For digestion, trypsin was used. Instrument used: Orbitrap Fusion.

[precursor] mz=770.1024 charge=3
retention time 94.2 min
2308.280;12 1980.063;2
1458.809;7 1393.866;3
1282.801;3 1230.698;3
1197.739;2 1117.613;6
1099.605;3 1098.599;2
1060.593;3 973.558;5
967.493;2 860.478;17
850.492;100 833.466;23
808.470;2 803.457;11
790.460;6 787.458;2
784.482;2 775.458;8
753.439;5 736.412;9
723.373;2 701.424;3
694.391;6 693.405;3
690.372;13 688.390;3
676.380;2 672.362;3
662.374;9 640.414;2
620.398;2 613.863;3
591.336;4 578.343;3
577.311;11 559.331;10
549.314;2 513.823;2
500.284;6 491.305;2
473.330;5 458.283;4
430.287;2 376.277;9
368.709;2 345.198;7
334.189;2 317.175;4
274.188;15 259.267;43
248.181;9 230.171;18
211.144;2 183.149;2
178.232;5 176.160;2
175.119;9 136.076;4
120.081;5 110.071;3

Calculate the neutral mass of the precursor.
First m/z − 1.00728, then × 3: 2307.285 Da.

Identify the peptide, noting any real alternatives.
1. (+229.16)-DLTMLGLSGIIDPPRPEVR (almost certain)

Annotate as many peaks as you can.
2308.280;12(none) 1980.063;2(none)
1458.809;7(b_12) 1393.866;3(none)
1282.801;3(none) 1230.698;3(b_10)
1197.739;2(none) 1117.613;6(b_9)
1099.605;3(b_9-H2O) 1098.599;2(none)
1060.593;3(b_8) 973.558;5(b_7)
967.493;2(none) 860.478;17(b_6)
850.492;100(y_7) 833.466;23(y_7-NH3)
808.470;2(none) 803.457;11(b_5)
790.460;6(none) 787.458;2(none)
784.482;2(none) 775.458;8(a_5)
753.439;5(y_6) 736.412;9(y_6-NH3)
723.373;2(none) 701.424;3(none)
694.391;6(none) 693.405;3(none)
690.372;13(b_4) 688.390;3(none)
676.380;2(internal PPRPEV) 672.362;3(b_4-H2O)
662.374;9(a_4) 640.414;2(none)
620.398;2(none) 613.863;3(none)
591.336;4(none) 578.343;3(none)
577.311;11(internal PPRPE) 559.331;10(b_3)
549.314;2(none) 513.823;2(none)
500.284;6(y_4) 491.305;2(none)
473.330;5(none) 458.283;4(b_2)
430.287;2(a_2) 376.277;9(none)
368.709;2(y_6-NH3++) 345.198;7(b_1)
334.189;2(none) 317.175;4(none)
274.188;15(y_2) 259.267;43(none)
248.181;9(none) 230.171;18(intact tag)
211.144;2(none) 183.149;2(none)
178.232;5(none) 176.160;2(none)
175.119;9(y_1) 136.076;4(none)
120.081;5(none) 110.071;3(none)

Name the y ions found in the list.
y1, y2, y4, y6 and y7.

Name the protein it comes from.
Calcium-transporting ATPase (yloB, O34431), residues 524 to 542.

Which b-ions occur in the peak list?
b1, b2, b3, b4, b5, b6, b7, b8, b9, b10 and b12.

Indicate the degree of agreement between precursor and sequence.
The theoretical m/z is 770.1014, which gives an error of +1.3 ppm.